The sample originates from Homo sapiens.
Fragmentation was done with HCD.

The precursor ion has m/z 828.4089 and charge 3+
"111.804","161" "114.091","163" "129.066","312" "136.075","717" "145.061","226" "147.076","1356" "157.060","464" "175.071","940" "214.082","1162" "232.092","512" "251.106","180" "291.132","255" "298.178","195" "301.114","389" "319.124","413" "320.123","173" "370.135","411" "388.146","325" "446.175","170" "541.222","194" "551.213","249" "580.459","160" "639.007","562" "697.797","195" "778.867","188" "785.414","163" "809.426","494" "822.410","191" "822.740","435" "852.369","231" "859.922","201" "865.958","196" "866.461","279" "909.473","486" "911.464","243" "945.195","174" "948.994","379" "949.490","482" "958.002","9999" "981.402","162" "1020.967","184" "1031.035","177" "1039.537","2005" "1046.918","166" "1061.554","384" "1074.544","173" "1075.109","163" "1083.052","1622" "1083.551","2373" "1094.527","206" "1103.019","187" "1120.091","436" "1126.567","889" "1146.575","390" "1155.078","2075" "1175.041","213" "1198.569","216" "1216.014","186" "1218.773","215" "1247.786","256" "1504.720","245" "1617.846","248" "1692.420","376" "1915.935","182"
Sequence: SSGSSAYLIDASSGVRYN[Deamidated]TGYKAK, 55%
Neutral mass: 2482.205 Da
Ions assigned:
mz,ion
1039.537,y19++
1083.052,y20++
1126.567,y21++
1155.078,y22++
1198.569,y23++
175.071,b2+
232.092,b3+
319.124,b4+
1083.551,y9-H2O+
1031.035,y19-NH3++
1074.544,y20-NH3++
1146.575,y22-NH3++
157.060,b2-H2O+
214.082,b3-H2O+
301.114,b4-H2O+
388.146,b5-H2O+
147.076,a2+
291.132,a4+
822.410,precursor-H2O+++
822.740,precursor-NH3+++
145.061,int. SG
136.075,Y immonium